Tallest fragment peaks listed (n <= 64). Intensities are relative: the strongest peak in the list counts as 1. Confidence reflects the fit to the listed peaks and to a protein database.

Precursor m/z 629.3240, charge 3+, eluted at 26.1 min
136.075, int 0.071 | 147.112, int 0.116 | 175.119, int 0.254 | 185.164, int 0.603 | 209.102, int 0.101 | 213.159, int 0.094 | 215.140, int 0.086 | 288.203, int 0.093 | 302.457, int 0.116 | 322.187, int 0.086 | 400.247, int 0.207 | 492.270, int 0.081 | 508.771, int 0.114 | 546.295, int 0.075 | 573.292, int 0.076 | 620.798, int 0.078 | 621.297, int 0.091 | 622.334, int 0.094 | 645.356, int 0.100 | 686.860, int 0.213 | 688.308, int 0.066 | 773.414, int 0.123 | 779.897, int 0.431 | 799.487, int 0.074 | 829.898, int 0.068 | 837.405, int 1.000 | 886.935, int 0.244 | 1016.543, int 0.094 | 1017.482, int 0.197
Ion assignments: {"175.12": "y1", "799.49": "y7", "400.25": "y7++", "622.33": "y11++", "686.86": "y12++", "779.90": "y14++", "837.41": "y15++", "886.94": "y16++", "213.16": "b2", "185.16": "a2", "215.14": "int. TL"}
First choice: IVDGEETLDDGSKRPVR [90%]
Chemical formula: C78H132N24O30 | Mass error: -2.1 ppm | Bond coverage: 7 of 16

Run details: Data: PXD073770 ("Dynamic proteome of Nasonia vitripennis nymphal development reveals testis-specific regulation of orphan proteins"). The sample was taken from Nasonia vitripennis. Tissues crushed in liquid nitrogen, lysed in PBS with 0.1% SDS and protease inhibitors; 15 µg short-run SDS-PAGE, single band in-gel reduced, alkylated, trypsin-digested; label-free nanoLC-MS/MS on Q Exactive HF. The protease used was trypsin. The experiment used Q Exactive HF as its mass spectrometer.